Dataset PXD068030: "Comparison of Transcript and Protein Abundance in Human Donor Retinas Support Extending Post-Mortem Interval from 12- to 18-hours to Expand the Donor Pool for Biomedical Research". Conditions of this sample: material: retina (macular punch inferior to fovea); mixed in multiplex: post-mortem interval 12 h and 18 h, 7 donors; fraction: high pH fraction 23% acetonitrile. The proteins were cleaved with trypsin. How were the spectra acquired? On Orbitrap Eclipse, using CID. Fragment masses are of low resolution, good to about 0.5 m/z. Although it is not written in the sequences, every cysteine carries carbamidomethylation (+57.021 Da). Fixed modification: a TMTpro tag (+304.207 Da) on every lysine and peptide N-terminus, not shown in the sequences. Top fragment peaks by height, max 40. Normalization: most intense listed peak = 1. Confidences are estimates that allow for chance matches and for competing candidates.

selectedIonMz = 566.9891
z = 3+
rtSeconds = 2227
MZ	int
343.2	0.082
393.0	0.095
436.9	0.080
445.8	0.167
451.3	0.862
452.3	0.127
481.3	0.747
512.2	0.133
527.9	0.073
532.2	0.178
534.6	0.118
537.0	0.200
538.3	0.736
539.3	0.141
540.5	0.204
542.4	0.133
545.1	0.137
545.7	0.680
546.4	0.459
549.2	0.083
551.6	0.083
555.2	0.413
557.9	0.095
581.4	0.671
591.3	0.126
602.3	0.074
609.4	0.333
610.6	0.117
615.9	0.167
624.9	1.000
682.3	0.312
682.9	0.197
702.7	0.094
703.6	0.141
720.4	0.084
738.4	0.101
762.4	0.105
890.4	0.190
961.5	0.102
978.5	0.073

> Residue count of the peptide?
Length: 10 residues.

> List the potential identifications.
1) LQTDQAEASK | confident, 99%

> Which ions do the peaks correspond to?
436.9 b5-18^2; 445.8 b5^2; 451.3 y1; 452.3 y1 iso1; 481.3 b6^2; 538.3 y2; 539.3 y2 iso1; 545.7 b7^2; 546.4 b2; 581.4 b8^2; 591.3 y3-18; 609.4 y3; 615.9 b9-18^2; 624.9 b9^2; 720.4 y4-18; 738.4 y4; 762.4 b4; 890.4 b5; 961.5 b6